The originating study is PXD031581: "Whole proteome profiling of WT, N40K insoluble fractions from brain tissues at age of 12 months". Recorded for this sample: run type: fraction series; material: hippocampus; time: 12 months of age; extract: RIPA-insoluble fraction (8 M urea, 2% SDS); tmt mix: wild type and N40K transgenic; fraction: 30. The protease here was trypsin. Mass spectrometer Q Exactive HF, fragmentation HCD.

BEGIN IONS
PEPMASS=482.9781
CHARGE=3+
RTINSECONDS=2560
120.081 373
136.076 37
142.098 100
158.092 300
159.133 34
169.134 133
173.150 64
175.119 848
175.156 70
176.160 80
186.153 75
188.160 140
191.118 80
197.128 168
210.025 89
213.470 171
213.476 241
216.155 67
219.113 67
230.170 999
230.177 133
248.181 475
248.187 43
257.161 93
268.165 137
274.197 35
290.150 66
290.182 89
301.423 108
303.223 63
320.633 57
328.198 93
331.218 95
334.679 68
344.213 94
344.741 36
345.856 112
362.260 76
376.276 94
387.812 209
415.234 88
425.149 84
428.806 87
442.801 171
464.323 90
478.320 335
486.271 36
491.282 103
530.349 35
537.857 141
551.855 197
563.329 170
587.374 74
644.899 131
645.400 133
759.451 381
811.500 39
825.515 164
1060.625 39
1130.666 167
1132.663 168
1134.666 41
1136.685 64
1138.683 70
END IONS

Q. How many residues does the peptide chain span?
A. It contains 9 residues.

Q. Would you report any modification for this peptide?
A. Yes. Modification list: a TMT 6/10/11-plex tag on the N-terminus and a TMT 6/10/11-plex tag on K2.

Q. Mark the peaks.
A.
y1 +R 175.119
y5 563.329
y7 +PV 759.451
b1 +(tmt)-T 331.218
b2^2 +K(tmt) 344.741
b4^2 +PV 442.801
b5^2 +A 478.320
b6^2 +F 551.855
b7^2 +A 587.374
y1-NH3 158.092
y2-NH3 257.161
y3-NH3 328.198
a1 303.223
internal PVA 268.165
internal AFA 290.150
internal PVAF 415.234
internal PVAFA 486.271
immonium F 120.081
intact tag 230.170

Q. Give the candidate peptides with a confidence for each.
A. (tmt)-TK(tmt)PVAFAVR
How sure: 99%
Other possibilities: none close

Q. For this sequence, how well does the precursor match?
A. The calculated m/z equals 482.9781; accordingly, the error equals 0.0 ppm.